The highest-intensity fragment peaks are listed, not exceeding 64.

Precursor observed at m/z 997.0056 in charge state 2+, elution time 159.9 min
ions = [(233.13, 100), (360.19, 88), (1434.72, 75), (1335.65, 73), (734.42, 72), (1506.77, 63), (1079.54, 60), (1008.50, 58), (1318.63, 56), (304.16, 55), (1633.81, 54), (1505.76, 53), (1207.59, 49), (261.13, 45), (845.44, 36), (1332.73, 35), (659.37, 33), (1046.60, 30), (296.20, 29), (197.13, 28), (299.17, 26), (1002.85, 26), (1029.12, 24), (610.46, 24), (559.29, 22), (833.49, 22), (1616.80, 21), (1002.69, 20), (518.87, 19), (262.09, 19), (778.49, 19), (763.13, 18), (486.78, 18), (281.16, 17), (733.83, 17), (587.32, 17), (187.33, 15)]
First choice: M[Oxidation]LVQAVQQAYGELLEER (0.99)
Mods: oxidation on M1
Formula: C86H141N23O29S
Calculated mass: 1991.9986 Da
Cleavages seen: 11 of 16
From protein: DNA mismatch repair protein MutL (mutL, Q8KAX3)
Location: 262-278
Measured neutral mass: 1991.997 Da
Order not shown by the fragments: M1-L2, G11-E12, L13-E15, E16-R17
Ions assigned:
197.13 b2-CH4SO+
233.13 a2+
261.13 b2+
296.20 b3-CH4SO+
299.17 internal VQA
304.16 y2+
360.19 b3+
559.29 b5+
659.37 y5+
845.44 y7+
1008.50 y8+
1079.54 y9+
1207.59 y10+
1318.63 y11-NH3+
1335.65 y11+
1434.72 y12+
1505.76 y13+
1506.77 y13+ isotope
1616.80 y14-NH3+
1633.81 y14+

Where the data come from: The material is from Chlorobaculum tepidum TLS. Sample details: material: whole cell lysate; time: 40 hours post incubation. Digestion of the proteins employed trypsin. Precursor fragmentation: HCD.